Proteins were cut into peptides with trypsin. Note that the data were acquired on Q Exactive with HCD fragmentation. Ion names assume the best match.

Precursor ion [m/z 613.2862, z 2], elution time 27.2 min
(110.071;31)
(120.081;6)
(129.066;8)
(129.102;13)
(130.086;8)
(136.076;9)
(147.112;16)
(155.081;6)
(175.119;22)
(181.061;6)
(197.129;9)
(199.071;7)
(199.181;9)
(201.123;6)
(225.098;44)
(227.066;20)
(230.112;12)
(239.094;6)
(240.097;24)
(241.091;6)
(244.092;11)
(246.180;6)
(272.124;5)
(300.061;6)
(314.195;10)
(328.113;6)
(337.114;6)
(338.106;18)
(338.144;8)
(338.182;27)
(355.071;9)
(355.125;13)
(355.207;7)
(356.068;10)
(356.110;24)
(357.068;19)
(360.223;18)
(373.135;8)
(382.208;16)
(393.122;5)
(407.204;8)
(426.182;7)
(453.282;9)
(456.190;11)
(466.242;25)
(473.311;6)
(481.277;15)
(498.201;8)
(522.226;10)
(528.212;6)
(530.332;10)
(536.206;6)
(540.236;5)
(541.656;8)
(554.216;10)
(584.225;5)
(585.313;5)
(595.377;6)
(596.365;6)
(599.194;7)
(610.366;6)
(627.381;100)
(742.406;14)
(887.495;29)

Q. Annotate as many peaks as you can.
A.
129.102 y1-H2O
130.086 y1-NH3
147.112 y1
199.071 a2
227.066 b2
246.180 y2
314.195 y6(2+)
328.113 a3
355.125 int. DEQ-H2O
356.110 b3
360.223 y3
373.135 int. DEQ
382.208 int. PGLN
473.311 y4
481.277 int. PGLNV
530.332 y5
599.194 b5
610.366 y6-NH3
627.381 y6
742.406 y7

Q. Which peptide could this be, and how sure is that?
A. {"[-17.0265]-QDEQDPGLNVK": "99%"}

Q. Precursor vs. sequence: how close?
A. Error in ppm: -3.6 (calculated m/z 613.2884).

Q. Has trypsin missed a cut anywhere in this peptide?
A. No missed cleavages.